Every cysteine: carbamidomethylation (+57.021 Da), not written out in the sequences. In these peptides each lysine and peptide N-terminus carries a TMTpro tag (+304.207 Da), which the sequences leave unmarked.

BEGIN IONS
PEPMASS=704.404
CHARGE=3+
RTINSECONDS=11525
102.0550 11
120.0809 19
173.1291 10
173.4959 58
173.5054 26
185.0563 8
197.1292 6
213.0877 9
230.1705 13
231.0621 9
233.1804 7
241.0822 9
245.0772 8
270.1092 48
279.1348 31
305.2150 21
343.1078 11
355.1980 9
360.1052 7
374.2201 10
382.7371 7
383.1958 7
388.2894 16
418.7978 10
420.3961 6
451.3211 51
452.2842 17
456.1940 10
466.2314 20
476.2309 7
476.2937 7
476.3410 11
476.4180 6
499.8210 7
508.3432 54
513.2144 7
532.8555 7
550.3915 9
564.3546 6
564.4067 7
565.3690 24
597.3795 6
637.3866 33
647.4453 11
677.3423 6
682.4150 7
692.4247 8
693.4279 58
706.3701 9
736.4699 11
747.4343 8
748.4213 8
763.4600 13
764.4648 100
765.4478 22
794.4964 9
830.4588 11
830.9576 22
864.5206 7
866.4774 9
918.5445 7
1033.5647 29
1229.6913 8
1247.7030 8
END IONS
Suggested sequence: FLQAPGDLTVQEGK
Estimated probability: 0.99
Chemical formula: C83[13C]14H157N19[15N]4O28
Monoisotopic mass: 2110.1920 Da
Observed mass: 2110.190 Da
Specificity: one end was not made by the enzyme
Order not shown by the fragments: P5-G6, L8-T9
Explained peaks:
y1: 451.32
y2: 508.34
y3: 637.39
y4: 765.45
y5: 864.52
b1: 452.28
b2: 565.37
b3: 693.43
b4: 764.46
b6: 918.54
b7: 1033.56
b9: 1247.70
y4-NH3: 748.42
y4-H2O(2+): 374.22
b4-NH3: 747.43
b9-H2O: 1229.69
a4: 736.47
internal PGD: 270.11
internal PGDL: 383.20
immonium E: 102.06
immonium F: 120.08
whole tag: 305.22

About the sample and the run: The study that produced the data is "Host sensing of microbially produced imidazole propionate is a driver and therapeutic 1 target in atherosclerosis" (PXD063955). Biological source: Mus musculus. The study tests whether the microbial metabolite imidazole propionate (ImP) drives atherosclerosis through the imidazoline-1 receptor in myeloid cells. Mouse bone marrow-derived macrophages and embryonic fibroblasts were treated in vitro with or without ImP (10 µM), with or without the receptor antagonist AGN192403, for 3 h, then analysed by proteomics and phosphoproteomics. Cells lysed in 2% SDS/TCEP buffer with protease and phosphatase inhibitors, boiled, clarified; protein digested and analysed by LC-MS/MS on an Orbitrap Fusion, likely isobaric-labelled multiplexes with peptide fractions. Proteins were cut into peptides with trypsin. Acquired on Orbitrap Fusion with HCD.